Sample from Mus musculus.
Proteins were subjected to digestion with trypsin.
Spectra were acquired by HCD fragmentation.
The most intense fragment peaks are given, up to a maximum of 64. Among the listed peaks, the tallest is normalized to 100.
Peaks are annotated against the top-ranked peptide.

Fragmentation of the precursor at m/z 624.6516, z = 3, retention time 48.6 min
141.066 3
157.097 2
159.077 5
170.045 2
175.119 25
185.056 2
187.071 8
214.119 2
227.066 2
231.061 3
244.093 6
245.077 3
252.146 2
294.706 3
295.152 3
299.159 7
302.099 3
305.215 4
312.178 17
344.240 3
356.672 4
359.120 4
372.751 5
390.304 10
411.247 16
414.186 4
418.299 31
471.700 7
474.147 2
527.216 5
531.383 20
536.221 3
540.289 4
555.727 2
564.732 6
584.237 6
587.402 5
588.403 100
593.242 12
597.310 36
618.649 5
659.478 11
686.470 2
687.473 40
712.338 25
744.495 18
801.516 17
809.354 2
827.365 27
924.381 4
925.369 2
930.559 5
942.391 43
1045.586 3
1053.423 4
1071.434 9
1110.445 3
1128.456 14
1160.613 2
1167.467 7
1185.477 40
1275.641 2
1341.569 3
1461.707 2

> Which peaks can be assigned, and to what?
175.119 is y1+ +R; 312.178 is y2+ +H; 411.247 is y3+ +V; 540.289 is y4+ +E; 597.310 is y5+ +G; 299.159 is y5++; 712.338 is y6+ +D; 356.672 is y6++; 827.365 is y7+ +D; 414.186 is y7++; 942.391 is y8+ +D; 471.700 is y8++; 1071.434 is y9+ +E; 536.221 is y9++; 1128.456 is y10+ +G; 564.732 is y10++; 1185.477 is y11+ +G; 593.242 is y11++; 1341.569 is y13+ +GV; 418.299 is b1+ +[TMTpro]-I; 531.383 is b2+ +L; 588.403 is b3+ +G; 687.473 is b4+ +V; 744.495 is b5+ +G; 801.516 is b6+ +G; 930.559 is b7+ +E; 1045.586 is b8+ +D; 1160.613 is b9+ +D; 1275.641 is b10+ +D; 1461.707 is b12+ +GE; 295.152 is y2-NH3+; 809.354 is y7-H2O+; 924.381 is y8-H2O+; 925.369 is y8-NH3+; 1053.423 is y9-H2O+; 527.216 is y9-H2O++; 1110.445 is y10-H2O+; 555.727 is y10-H2O++; 1167.467 is y11-H2O+; 584.237 is y11-H2O++; 390.304 is a1+; 659.478 is a4+; 618.649 is precursor-H2O+++; 157.097 is GV internal; 159.077 is GE-CO internal; 187.071 is GE internal; 214.119 is GVG internal; 227.066 is ED-H2O internal; 231.061 is DD internal; 244.093 is GGE internal; 245.077 is ED internal; 302.099 is GED internal; 359.120 is GGED internal; 305.215 is whole tag

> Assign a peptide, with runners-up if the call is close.
[TMTpro]-ILGVGGEDDDGEVHR
Posterior probability: 99%

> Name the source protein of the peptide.
Tumor protein p53-inducible protein 11 (Trp53i11, Q4QQM4), residues 27 to 41.